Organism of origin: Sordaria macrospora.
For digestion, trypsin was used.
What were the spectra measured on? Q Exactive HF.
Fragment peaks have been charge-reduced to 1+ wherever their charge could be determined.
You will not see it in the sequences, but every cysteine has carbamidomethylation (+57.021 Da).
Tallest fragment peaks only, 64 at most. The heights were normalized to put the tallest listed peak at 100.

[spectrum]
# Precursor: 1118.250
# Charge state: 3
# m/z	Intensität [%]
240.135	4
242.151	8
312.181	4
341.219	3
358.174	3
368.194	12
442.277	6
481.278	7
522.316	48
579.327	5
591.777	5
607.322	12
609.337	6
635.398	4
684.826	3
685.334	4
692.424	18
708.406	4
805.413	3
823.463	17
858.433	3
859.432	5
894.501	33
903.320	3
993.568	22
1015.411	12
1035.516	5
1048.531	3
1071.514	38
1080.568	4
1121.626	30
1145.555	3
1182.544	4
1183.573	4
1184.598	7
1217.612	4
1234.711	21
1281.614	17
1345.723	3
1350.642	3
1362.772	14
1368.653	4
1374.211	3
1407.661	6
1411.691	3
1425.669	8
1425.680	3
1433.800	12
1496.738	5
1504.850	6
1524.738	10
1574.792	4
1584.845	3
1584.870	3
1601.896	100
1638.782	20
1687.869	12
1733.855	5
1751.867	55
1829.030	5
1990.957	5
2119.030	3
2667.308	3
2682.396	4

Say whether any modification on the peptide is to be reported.
Yes, namely oxidation on M10.

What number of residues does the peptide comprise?
Length: 31 residues.

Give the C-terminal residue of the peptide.
It is arginine (R).

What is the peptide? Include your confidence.
LQVEHPTTEM(+15.99)VSGVNLPAAQLQVAMGIPLHR
Probability: 99%

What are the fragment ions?
- internal PAA, 240.135
- b2, 242.151
- y2, 312.181
- b3, 341.219
- internal SGVN, 358.174
- internal PAAQ, 368.194
- internal PAAQL, 481.278
- y4, 522.316
- a5, 579.327
- b10(2+), 591.777
- b5, 607.322
- internal PAAQLQ, 609.337
- y5, 635.398
- b12(2+), 684.826
- b12(2+) M+1, 685.334
- y6, 692.424
- b7, 805.413
- y7, 823.463
- y8, 894.501
- y9, 993.568
- b9, 1035.516
- y30(3+), 1080.568
- y10, 1121.626
- b10, 1182.544
- b11-CH4SO, 1217.612
- y11, 1234.711
- b11, 1281.614
- b12-H2O, 1350.642
- y12, 1362.772
- b12, 1368.653
- b13-H2O, 1407.661
- b13, 1425.669
- y13, 1433.800
- a14, 1496.738
- y14, 1504.850
- b14, 1524.738
- b15-CH4SO, 1574.792
- y15-NH3, 1584.870
- y15, 1601.896
- b15, 1638.782
- b16-CH4SO, 1687.869
- b16-H2O, 1733.855
- b16, 1751.867
- y17, 1829.030